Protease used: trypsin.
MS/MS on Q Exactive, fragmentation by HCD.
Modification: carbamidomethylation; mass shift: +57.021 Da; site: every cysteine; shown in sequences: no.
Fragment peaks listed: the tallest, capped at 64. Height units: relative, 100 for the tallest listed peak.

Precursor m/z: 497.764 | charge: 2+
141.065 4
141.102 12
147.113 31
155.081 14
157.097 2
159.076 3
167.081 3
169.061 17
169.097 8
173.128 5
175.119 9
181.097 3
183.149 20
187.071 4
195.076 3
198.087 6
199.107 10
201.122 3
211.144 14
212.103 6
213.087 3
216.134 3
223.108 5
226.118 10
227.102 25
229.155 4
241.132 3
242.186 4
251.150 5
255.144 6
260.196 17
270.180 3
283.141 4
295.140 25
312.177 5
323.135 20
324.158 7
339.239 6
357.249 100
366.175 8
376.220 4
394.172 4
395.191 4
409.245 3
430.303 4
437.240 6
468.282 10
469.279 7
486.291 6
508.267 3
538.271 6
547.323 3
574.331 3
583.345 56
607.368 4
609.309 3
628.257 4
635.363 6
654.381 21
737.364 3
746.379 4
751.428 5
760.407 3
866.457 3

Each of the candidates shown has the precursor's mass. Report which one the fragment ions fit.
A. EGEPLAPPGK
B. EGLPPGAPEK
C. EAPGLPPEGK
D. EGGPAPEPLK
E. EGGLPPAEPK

D
The b and y ion matches total 3 for A, 2 for B, 1 for C, 9 for D and 4 for E.

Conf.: 0.99
Fragment assignments:
y1 147.113
y2 260.196
y3 357.249
y4 486.291
y5 583.345
y6 654.381
y7 751.428
y7++ 376.220
b2 187.071
y2-H2O 242.186
y3-H2O 339.239
y4-H2O 468.282
b2-H2O 169.061
b4-H2O 323.135
b5-H2O 394.172
a2 159.076
PA-CO internal 141.102
GP internal 155.081
PA internal 169.097
PL-CO internal 183.149
PE-CO internal 199.107
PL internal 211.144
GGP internal 212.103
GPA internal 226.118
PE internal 227.102
GGPA internal 283.141
PEP internal 324.158
PAPE internal 395.191
PEPL internal 437.240